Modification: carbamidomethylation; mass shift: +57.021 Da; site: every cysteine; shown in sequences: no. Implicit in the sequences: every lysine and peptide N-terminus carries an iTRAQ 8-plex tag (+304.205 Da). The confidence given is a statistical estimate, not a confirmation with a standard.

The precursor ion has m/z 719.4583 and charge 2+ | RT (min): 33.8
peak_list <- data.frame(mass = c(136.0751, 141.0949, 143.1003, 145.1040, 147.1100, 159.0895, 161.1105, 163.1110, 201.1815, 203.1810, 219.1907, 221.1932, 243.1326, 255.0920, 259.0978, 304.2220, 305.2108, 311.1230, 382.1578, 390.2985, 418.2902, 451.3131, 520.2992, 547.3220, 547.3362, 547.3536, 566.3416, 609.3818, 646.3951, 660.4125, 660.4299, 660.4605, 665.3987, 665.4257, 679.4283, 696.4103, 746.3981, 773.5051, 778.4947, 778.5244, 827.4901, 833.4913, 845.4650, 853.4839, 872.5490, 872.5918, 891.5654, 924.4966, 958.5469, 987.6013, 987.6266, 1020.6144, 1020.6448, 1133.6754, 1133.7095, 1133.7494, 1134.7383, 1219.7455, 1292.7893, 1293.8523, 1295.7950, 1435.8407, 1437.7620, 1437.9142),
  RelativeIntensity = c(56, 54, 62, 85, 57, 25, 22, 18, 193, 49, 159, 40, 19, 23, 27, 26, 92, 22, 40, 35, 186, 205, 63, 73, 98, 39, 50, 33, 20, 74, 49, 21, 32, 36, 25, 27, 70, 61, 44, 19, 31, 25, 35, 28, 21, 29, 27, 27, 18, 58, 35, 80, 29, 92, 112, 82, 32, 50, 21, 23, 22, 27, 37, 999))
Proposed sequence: LELLVDK
How sure: doubtful, 30%
Other candidates: IEIIVDK, doubtful, 30%; IELLVDK, doubtful, 30%
Mass alone cannot separate the I and L versions.
Measured neutral mass: 1436.902 Da
Identified fragments (best match): 305.2108 is cleaved tag; 390.2985 is a1; 418.2902 is b1; 451.3131 is y1; 547.3362 is b2; 566.3416 is y2; 660.4299 is b3; 665.4257 is y3; 773.5051 is b4; 778.4947 is y4; 872.5918 is b5; 891.5654 is y5; 987.6013 is b6; 1020.6144 is y6; 1437.9142 is p

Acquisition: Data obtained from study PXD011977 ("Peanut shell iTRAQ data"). The sample was taken from Arachis hypogaea. Experimental condition: run type: fraction series; material: shell; extract: high-pH reversed-phase peptide fraction; itraq channels: mixed treatment conditions. enzyme=trypsin. The mass spectrometer used for acquisition was TripleTOF 5600.